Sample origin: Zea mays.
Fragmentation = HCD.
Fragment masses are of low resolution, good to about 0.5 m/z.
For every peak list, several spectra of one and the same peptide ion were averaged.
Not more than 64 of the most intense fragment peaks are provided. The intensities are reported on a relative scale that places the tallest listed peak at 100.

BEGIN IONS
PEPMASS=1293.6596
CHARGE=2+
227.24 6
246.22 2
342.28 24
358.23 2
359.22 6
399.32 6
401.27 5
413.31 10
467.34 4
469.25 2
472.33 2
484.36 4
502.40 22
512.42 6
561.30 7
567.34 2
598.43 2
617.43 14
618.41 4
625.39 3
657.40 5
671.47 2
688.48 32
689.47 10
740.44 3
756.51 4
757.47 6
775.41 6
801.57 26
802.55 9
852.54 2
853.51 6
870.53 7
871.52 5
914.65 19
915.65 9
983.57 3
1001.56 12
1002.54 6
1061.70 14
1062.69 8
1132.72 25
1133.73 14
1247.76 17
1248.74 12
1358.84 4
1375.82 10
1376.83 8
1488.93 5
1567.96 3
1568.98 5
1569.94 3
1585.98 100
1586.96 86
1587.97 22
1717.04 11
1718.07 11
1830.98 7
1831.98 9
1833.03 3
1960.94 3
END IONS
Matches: {"LLDVADENMPLQDAFLLADDVLR": "almost certain"}
PTMs: none; Elemental formula: C114H184N28O38S; Monoisotopic mass: 2585.3047 Da; Backbone bonds with an ion: 16 of 22; Order not fixed by the main ion series: V4-A5, D6-E7, D20-R23
Peak identities: 502.40 is y4 | 617.43 is y5 | 688.48 is y6 | 801.57 is y7 | 914.65 is y8 | 1061.70 is y9 | 1132.72 is y10 | 1247.76 is y11 | 1375.82 is y12 | 1488.93 is y13 | 1585.98 is y14 | 1717.04 is y15 | 1830.98 is y16 | 227.24 is b2 | 342.28 is b3 | 512.42 is b5 | 756.51 is b7 | 870.53 is b8 | 1001.56 is b9 | 671.47 is y6-NH3 | 1358.84 is y12-NH3 | 1567.96 is y14-H2O | 1568.98 is y14-NH3 | 852.54 is b8-H2O | 853.51 is b8-NH3 | 983.57 is b9-H2O | 413.31 is a4 | 618.41 is y5 isotope | 689.47 is y6 isotope | 802.55 is y7 isotope | 915.65 is y8 isotope | 1002.54 is b9 isotope | 1062.69 is y9 isotope | 1133.73 is y10 isotope | 1248.74 is y11 isotope | 1376.83 is y12 isotope | 1569.94 is y14-NH3 isotope | 1586.96 is y14 isotope | 1718.07 is y15 isotope | 1831.98 is y16 isotope